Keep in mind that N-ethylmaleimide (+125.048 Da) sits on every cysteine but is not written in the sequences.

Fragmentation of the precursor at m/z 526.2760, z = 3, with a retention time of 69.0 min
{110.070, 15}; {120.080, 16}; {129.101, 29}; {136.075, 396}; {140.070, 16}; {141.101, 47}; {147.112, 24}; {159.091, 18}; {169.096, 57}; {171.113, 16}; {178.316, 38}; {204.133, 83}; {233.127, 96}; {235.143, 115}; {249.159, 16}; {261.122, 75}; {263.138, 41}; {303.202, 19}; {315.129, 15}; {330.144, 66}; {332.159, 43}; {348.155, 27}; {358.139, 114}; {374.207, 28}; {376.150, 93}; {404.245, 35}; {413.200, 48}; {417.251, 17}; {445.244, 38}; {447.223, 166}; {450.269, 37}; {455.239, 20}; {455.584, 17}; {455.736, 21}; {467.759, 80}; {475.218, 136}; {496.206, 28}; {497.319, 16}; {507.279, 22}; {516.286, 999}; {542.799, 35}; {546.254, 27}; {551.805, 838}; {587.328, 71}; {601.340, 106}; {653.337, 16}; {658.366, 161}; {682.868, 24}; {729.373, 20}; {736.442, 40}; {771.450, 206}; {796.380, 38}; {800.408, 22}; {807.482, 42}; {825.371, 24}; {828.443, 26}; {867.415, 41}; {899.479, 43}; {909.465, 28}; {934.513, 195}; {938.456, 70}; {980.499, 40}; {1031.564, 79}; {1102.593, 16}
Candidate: [-18.0106]-ETYVAPYLAHFVGK - 75%; another sequence or form - 25%
Observed mass: 1575.806 Da
Peak labels: 110.07 [immonium H]; 120.08 [immonium F]; 129.10 [y1-H2O]; 136.08 [immonium Y]; 141.10 [AP-CO internal]; 147.11 [y1]; 169.10 [AP internal]; 171.11 [VA internal]; 204.13 [y2]; 233.13 [PY-CO internal]; 235.14 [YV-CO internal]; 261.12 [PY internal]; 263.14 [YV internal]; 303.20 [y3]; 332.16 [APY internal]; 348.16 [a3]; 358.14 [b3-H2O]; 374.21 [PYL internal]; 376.15 [b3]; 445.24 [APYL internal]; 447.22 [a4]; 450.27 [y4]; 455.24 [AHFV internal]; 455.58 [y12+++]; 467.76 [y8++]; 475.22 [b4]; 516.29 [y9++]; 546.25 [b5]; 551.81 [y10++]; 587.33 [y5]; 601.34 [y11++]; 658.37 [y6]; 682.87 [y12++]; 729.37 [PYLAHF internal]; 771.45 [y7]; 934.51 [y8]; 1031.56 [y9]; 1102.59 [y10]

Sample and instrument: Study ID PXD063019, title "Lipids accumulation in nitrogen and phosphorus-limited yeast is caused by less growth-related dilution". Species listed for the study: Yarrowia lipolytica and Rhodotorula toruloides. The sample: strain: IFO0880; material: cells; method: label-free data-dependent acquisition, Orbitrap Fusion Lumos. Digestion protease: trypsin. The data were collected using HCD fragmentation.